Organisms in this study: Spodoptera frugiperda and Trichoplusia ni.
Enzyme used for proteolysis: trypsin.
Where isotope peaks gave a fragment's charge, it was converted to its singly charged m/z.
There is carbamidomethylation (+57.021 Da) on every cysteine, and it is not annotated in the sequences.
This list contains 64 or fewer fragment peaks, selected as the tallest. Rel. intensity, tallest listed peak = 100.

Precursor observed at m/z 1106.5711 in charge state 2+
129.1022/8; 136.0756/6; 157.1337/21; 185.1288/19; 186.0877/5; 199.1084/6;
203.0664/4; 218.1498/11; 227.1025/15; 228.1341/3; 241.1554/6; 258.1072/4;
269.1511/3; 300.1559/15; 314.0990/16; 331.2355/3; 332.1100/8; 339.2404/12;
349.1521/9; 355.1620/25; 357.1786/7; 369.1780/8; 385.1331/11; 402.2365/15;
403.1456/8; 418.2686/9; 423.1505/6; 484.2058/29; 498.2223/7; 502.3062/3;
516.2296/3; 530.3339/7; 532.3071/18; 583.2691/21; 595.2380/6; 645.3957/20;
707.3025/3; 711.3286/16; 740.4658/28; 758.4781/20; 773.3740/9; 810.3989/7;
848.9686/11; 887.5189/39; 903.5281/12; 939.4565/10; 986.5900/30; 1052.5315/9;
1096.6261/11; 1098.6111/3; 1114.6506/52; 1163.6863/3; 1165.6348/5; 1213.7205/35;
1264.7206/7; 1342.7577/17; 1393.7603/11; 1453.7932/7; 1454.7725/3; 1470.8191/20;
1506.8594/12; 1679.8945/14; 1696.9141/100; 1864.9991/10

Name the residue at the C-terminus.
K (lysine).

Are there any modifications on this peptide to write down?
Nope.

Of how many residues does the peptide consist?
The peptide is 20 residues long.

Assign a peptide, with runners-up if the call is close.
AIDSEPEQEVQVELLNSLAK
Est. probability: 0.99

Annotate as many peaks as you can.
218.1498 is y2; 331.2355 is y3; 418.2686 is y4; 532.3071 is y5; 645.3957 is y6; 758.4781 is y7; 887.5189 is y8; 986.5900 is y9; 1114.6506 is y10; 1213.7205 is y11; 1342.7577 is y12; 1470.8191 is y13; 1696.9141 is y15; 848.9686 is y15^2; 185.1288 is b2; 300.1559 is b3; 516.2296 is b5; 129.1022 is y1-H2O; 740.4658 is y7-H2O; 1096.6261 is y10-H2O; 1453.7932 is y13-NH3; 1679.8945 is y15-NH3; 369.1780 is b4-H2O; 498.2223 is b5-H2O; 157.1337 is a2; 199.1084 is int EP-CO; 203.0664 is int DS; 227.1025 is int EP; 228.1341 is int VQ; 258.1072 is int EQ; 314.0990 is int DSE-H2O; 332.1100 is int DSE; 355.1620 is int PEQ; 357.1786 is int QEV; 484.2058 is int EPEQ; 583.2691 is int PEQEV; 711.3286 is int PEQEVQ

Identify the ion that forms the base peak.
The peak at m/z 1696.9141 comes from y15, that is, the last 15 residues (PEQEVQVELLNSLAK), charge 1+.

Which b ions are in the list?
b2, b3 and b5.

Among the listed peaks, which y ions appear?
y2, y3, y4, y5, y6, y7, y8, y9, y10, y11, y12, y13 and y15.